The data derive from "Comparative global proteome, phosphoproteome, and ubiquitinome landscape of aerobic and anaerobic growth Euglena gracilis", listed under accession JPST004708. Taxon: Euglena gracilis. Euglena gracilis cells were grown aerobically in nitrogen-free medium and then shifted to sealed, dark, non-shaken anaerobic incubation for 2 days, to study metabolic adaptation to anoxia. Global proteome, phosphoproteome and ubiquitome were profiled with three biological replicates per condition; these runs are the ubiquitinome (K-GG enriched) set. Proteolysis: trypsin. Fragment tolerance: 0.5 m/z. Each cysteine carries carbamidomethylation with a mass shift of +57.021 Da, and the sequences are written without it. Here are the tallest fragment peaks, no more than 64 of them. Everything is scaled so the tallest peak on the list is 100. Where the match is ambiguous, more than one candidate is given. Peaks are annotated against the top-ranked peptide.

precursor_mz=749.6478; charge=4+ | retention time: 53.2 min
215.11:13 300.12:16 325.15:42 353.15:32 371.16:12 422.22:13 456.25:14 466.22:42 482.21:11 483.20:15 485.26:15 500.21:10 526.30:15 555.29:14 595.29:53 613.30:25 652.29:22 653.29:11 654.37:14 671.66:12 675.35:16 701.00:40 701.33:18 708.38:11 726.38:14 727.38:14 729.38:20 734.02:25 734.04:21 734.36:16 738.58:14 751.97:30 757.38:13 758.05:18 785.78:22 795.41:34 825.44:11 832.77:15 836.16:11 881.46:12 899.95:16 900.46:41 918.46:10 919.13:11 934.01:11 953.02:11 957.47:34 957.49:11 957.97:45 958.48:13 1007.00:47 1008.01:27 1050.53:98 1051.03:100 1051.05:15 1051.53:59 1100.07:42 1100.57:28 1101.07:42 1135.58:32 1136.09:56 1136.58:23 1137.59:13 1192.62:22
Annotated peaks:
y6: 729.38
y11²⁺: 675.35
y15²⁺: 900.46
y16²⁺ +D: 957.97
y17²⁺ +V: 1007.00
y18²⁺ +S: 1051.03
y18³⁺: 701.00
y19²⁺ +V: 1100.07
y19³⁺: 734.02
y20²⁺ +A: 1135.58
y21²⁺ +L: 1192.62
y21³⁺: 795.41
b3 +EIG: 300.12
b4 +A: 371.16
b5 +E: 500.21
b6 +L: 613.30
b7 +L: 726.38
y7-NH3: 825.44
b4-H2O: 353.15
b5-H2O: 482.21
b6-H2O: 595.29
b7-H2O: 708.38
a2: 215.11
Interpretation: EIGAELLAVSVDSQFSHLAWINTPRNK [firm]
Precursor mass error: +1.9 ppm
Bond coverage: 12 of 26
Source protein: thioredoxin-dependent peroxiredoxin (prx1, W8VZ53)
Measured neutral mass: 2994.562 Da
Stretches of unproven order: E1-G3, S13-S16, H17-I21, N22-K27